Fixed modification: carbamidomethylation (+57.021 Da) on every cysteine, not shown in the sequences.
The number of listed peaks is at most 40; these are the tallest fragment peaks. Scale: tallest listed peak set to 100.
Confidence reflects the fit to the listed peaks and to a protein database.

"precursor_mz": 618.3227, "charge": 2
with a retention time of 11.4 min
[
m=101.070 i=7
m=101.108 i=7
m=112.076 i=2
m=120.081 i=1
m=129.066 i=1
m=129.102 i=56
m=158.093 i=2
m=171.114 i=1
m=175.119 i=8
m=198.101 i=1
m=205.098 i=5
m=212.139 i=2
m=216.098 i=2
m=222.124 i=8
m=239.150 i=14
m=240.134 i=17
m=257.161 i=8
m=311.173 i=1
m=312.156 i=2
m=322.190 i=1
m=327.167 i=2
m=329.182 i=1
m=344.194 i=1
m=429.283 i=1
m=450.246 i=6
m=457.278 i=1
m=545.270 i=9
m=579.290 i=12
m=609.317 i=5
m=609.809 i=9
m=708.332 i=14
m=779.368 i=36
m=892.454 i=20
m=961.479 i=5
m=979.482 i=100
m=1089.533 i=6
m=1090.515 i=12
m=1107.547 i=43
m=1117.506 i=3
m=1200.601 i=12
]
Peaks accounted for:
y_8: 979.482
y_9: 1107.547
y_6: 779.368
y_7: 892.454
b_2-NH3: 240.134
b_2-H2O: 239.150
y_5: 708.332
y_9-NH3: 1090.515
y_4: 579.290
precursor-NH3 2+: 609.809
y_9-H2O 2+: 545.270
b_2: 257.161
y_1: 175.119
a_1: 101.108
imm(Q): 101.070
y_9-H2O: 1089.533
y_3: 450.246
precursor-H2O 2+: 609.317
y_8-H2O: 961.479
internal QS: 216.098
y_1-NH3: 158.093
b_3-NH3: 327.167
y_2: 322.190
b_4: 457.278
b_6 2+: 329.182
a_4: 429.283
b_3: 344.194
imm(F): 120.081
Possible identities:
1) KQSLAEEQFR (confidence 99%)
Molecular formula: C53H86N16O18; Monoisotopic mass: 1234.6306 Da; Error: +0.2 ppm; Bond coverage: 9 of 9; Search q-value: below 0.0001; Protein's organism: Sordaria macrospora; Residues the ladder does not order: none

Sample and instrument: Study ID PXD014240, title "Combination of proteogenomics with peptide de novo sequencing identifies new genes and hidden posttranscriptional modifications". Biological source: Sordaria macrospora. Sample conditions: strain: R19027 (wild type); genotype: wild type; genome: PRJNA391581; material: mycelium; time: 7 days; medium: BMM liquid medium; method: trypsin digestion, pH 8. The proteins had been digested by trypsin.